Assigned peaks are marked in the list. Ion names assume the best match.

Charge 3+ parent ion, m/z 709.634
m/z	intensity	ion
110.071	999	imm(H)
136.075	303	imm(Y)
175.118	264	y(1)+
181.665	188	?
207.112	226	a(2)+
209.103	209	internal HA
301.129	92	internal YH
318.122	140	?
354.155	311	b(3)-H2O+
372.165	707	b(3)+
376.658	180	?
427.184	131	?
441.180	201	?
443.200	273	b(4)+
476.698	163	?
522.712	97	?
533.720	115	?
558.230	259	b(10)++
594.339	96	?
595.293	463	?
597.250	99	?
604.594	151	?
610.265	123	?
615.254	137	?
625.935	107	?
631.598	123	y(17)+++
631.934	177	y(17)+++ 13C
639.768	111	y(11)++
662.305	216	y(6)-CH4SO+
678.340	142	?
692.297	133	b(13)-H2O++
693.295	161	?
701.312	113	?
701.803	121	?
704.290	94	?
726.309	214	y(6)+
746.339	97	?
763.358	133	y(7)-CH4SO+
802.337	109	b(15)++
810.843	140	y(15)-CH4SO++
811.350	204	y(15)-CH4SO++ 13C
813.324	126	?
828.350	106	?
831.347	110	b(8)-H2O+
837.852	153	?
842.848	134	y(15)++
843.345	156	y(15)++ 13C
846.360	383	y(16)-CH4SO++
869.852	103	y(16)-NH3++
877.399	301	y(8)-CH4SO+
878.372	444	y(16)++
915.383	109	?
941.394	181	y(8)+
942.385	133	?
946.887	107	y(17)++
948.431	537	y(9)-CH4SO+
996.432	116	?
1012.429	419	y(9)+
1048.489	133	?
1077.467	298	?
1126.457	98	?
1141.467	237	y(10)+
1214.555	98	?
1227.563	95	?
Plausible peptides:
1. AYHAMSSTHEANTMAM[+15.9949]MAR: uncertain
2. AYHAMSSTHEANTMAMM[+15.9949]AR: outside chance
3. AYHAMSSTHEANTM[+15.9949]AMMAR: outside chance
The peaks do not settle the modification site.
Protein: ESAT-6-like protein EsxH (esxH, P9WNK3)
Organism: Mycobacterium tuberculosis

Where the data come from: This sample is of Mycobacterium tuberculosis H37Rv origin. Proteins were subjected to digestion with trypsin. Run on Orbitrap Eclipse.